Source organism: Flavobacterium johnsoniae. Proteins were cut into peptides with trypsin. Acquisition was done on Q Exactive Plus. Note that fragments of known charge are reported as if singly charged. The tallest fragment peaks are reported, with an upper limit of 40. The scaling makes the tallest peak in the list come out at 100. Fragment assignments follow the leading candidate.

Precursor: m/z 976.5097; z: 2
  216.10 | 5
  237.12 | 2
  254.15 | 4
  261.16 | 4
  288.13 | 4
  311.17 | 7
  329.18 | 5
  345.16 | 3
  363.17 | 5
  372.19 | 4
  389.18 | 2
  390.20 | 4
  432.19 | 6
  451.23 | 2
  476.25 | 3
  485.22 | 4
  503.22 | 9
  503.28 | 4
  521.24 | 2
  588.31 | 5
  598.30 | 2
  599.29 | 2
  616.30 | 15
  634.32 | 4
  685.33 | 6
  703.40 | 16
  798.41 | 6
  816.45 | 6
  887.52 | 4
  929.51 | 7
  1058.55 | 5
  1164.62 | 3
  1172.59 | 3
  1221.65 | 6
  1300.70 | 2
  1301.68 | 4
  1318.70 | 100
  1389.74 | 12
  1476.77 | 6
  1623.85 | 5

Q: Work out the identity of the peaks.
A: internal SQ = 216.10; y2 = 261.16; b3-H2O = 311.17; b3 = 329.18; internal SQF-H2O = 345.16; internal SQF = 363.17; y3-H2O = 372.19; y3 = 390.20; internal PGGGY = 432.19; b4 = 476.25; internal PGGGYA = 503.22; y4 = 503.28; b6-H2O = 616.30; b6 = 634.32; y6 = 703.40; y8 = 887.52; y11 = 1164.62; y12 = 1221.65; y13-H2O = 1300.70; y13-NH3 = 1301.68; y13 = 1318.70; y14 = 1389.74; y15 = 1476.77; y16 = 1623.85

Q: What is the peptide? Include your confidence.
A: LSQFSAPGGGYAISIIENK
Certainty: almost certain, 99%

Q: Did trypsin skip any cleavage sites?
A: None present.